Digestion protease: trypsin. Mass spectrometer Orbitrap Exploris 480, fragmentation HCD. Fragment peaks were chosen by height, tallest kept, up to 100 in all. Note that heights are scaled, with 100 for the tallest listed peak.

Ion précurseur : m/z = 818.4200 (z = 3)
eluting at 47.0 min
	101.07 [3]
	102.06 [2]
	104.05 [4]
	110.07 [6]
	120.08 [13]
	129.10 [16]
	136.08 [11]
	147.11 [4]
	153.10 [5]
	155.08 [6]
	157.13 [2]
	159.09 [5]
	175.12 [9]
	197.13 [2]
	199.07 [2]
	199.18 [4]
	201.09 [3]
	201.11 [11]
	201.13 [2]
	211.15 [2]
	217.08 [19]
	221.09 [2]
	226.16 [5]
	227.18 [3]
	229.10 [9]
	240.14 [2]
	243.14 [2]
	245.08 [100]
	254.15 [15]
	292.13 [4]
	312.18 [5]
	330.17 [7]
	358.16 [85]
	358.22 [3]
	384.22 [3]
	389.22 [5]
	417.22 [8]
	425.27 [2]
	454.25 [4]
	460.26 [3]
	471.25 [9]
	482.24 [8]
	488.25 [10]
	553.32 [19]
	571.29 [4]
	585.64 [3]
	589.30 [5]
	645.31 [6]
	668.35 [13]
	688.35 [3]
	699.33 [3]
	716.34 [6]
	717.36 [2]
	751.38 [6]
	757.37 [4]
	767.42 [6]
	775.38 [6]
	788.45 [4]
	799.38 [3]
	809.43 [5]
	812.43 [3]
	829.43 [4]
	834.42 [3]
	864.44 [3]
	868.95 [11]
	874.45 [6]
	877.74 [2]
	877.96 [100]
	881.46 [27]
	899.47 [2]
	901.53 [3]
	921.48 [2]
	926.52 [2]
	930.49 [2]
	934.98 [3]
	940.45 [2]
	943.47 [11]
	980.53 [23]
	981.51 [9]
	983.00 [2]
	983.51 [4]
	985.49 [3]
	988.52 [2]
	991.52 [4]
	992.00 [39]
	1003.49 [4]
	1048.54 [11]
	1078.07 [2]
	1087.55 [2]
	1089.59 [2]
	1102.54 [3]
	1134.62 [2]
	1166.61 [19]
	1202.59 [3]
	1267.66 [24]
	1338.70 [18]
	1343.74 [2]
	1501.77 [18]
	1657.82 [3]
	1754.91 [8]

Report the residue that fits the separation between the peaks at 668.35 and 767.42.
Subtraction gives 99.07, which matches the residue mass of valine (V) (99.07).

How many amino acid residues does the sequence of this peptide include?
The peptide has 22 residues.

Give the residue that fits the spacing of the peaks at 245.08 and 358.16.
Peak-to-peak difference 113.08; matches leucine or isoleucine (L/I), residue mass 113.08.

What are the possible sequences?
* DELLPMPGVYATWVNVDGALHR (99%)

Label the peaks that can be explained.
245.08 = b2, 877.96 = y16^2, 358.16 = b3, 992.00 = y18^2, 881.46 = y8, 1267.66 = y11, 980.53 = y9, 1166.61 = y10, 553.32 = y5, 217.08 = a2, 1338.70 = y12, 1501.77 = y13, 254.15 = internal-PGV, 668.35 = y6, 868.95 = y16-18^2, 1048.54 = y19^2, 136.08 = imm(Y), 943.47 = y17^2, 488.25 = internal-PGVYA, 175.12 = y1, 471.25 = b4, 417.22 = internal-PGVY, 482.24 = internal-PMPGV, 1754.91 = y16, 330.17 = a3, 155.08 = internal-PG, 645.31 = internal-PMPGVY, 767.42 = y7, 751.38 = y13^2, 110.07 = imm(H), 159.09 = imm(W), 589.30 = internal-PGVYAT, 312.18 = y2, 983.51 = y18-18^2 iso1, 829.43 = y15^2, 104.05 = imm(M), 199.18 = internal-LL-28, 699.33 = b6, 384.22 = y7^2, 227.18 = internal-LL, 864.44 = y8-17, 983.00 = y18-18^2, 211.15 = internal-LP, 102.06 = imm(E), 243.14 = internal-EL, 425.27 = y3

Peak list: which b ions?
b2, b3, b4 and b6.

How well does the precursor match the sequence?
Using the theoretical m/z of 818.4142, one obtains an error of +7.0 ppm.

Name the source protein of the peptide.
Riboflavin biosynthesis protein (ribF, Q72EW8, Nitratidesulfovibrio vulgaris), residues 217 to 238.